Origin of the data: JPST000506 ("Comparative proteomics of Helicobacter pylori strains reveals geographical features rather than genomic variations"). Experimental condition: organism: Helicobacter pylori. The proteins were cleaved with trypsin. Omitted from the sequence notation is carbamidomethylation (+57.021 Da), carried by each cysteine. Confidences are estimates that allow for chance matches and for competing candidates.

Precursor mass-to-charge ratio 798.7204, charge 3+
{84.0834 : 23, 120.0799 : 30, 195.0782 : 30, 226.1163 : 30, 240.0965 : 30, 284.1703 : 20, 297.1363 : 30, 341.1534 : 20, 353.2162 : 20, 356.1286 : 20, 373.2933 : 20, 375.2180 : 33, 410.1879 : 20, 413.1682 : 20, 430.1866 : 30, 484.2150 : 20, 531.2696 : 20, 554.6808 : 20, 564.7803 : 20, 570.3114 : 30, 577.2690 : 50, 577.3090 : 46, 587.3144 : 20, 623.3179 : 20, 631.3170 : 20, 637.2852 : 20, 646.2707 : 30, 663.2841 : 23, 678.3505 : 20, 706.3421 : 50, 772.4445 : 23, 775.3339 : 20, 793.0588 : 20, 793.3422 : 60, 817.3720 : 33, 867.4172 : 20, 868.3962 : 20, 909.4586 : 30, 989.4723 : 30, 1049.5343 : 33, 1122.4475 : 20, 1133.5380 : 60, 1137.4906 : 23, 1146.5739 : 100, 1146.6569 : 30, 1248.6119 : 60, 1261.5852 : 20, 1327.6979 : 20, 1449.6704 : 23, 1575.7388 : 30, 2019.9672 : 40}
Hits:
1) KDDAFESLNLDPSKQESDLDK 90%
PTMs: none; Elemental formula: C101H160N26O41; Theoretical neutral mass: 2393.1234 Da; Error: +6.7 ppm; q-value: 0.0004; From protein: SPOR domain-containing protein (F7218_00255, A0A7K1NY59); Protein's organism: Helicobacter pylori; Observed mass: 2393.139 Da; Order not shown by the fragments: K1-A4, E6-S7, L8-L10, S13-Q15, S17-D18, L19-K21
Peaks accounted for:
1146.5739	y10
793.3422	b7
1133.5380	b10
1248.6119	b11
577.2690	b5
706.3421	y6
577.3090	y5
2019.9672	b18
817.3720	y7-NH3
375.2180	y3
1049.5343	y9
226.1163	b2-H2O
909.4586	b16^2
120.0799	immonium F
430.1866	b4
84.0834	immonium K-NH3
341.1534	b3-H2O
413.1682	b4-NH3
631.3170	y11^2
564.7803	y10-H2O^2
775.3339	b7-H2O
793.0588	prec-NH3^3
1261.5852	y11